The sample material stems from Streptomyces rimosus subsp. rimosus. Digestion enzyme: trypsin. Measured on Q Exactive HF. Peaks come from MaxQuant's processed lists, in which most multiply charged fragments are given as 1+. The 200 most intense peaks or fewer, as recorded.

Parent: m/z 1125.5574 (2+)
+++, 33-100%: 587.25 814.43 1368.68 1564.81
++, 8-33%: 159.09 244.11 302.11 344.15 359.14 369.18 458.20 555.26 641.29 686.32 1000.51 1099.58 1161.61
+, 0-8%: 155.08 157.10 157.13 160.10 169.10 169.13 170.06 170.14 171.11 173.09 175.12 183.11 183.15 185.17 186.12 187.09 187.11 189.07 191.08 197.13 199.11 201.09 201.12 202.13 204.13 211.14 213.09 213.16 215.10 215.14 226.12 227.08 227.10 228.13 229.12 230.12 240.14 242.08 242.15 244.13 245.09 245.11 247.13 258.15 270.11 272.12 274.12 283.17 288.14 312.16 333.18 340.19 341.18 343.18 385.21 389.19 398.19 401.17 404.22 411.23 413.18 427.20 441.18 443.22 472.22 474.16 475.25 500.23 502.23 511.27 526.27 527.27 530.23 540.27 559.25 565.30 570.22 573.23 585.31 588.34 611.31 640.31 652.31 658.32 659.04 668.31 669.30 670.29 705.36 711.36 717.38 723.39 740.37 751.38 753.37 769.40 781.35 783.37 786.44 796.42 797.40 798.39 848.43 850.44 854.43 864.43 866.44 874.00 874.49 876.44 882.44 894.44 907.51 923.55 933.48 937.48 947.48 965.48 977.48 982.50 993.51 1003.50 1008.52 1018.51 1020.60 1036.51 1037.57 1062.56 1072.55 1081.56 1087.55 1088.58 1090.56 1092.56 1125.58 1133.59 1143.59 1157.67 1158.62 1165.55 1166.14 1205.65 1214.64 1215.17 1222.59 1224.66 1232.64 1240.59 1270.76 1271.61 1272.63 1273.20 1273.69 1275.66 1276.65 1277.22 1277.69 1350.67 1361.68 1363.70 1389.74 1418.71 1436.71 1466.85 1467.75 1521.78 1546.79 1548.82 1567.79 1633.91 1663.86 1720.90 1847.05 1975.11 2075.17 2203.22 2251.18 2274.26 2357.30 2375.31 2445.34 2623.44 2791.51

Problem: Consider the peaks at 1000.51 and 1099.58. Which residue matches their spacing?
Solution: The gap equals 99.07 and corresponds to valine (V), which has a residue mass of 99.07.

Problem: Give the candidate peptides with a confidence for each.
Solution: DLDWGVPVPGDVWPELAAEGK 99%

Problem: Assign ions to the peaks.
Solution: {"204.13": "y2", "333.18": "y3", "404.22": "y4", "475.25": "y5", "588.34": "y6", "717.38": "y7", "814.43": "y8", "1000.51": "y9", "1099.58": "y10", "1368.68": "y13", "1467.75": "y14", "1564.81": "y15", "1663.86": "y16", "1720.90": "y17", "229.12": "b2", "344.15": "b3", "530.23": "b4", "587.25": "b5", "686.32": "b6", "783.37": "b7", "882.44": "b8", "1036.51": "b10", "186.12": "y2-H2O", "187.11": "y2-NH3", "796.42": "y8-H2O", "797.40": "y8-NH3", "982.50": "y9-H2O", "1350.67": "y13-H2O", "1546.79": "y15-H2O", "668.31": "b6-H2O", "864.43": "b8-H2O", "1018.51": "b10-H2O", "201.12": "a2", "502.23": "a4", "559.25": "a5", "658.32": "a6", "1008.52": "a10", "155.08": "int. PG", "157.10": "int. GV", "169.13": "int. VP-CO", "173.09": "int. AE-CO", "197.13": "int. VP", "199.11": "int. PE-CO", "201.09": "int. AE", "215.10": "int. DV", "227.10": "int. PE", "244.11": "int. WG", "270.11": "int. PGD", "272.12": "int. GDV", "274.12": "int. DW-CO", "302.11": "int. DW", "340.19": "int. PEL", "343.18": "int. WGV", "359.14": "int. DWG", "369.18": "int. VPGD", "385.21": "int. ELAA", "411.23": "int. PELA", "413.18": "int. WPE", "458.20": "int. DWGV", "472.22": "int. LDWG", "526.27": "int. WPEL", "555.26": "int. PGDVW", "565.30": "int. PVPGDV", "611.31": "int. PELAAE", "652.31": "int. PGDVWP", "159.09": "immonium W", "160.10": "immonium W M+1", "170.14": "int. VP-CO M+1", "202.13": "a2 M+1", "245.11": "int. WG M+1"}

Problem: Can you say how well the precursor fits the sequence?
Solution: Theoretical m/z 1125.5575; mass error -0.1 ppm.

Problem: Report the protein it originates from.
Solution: Methionine--tRNA ligase (metG, A0ABY3Z3T8), residues 235 to 255.

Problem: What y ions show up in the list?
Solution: y2, y3, y4, y5, y6, y7, y8, y9, y10, y13, y14, y15, y16 and y17.

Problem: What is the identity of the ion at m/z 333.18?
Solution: The ion observed at m/z 333.18 is y3. It represents the last 3 residues (EGK), charge 1+.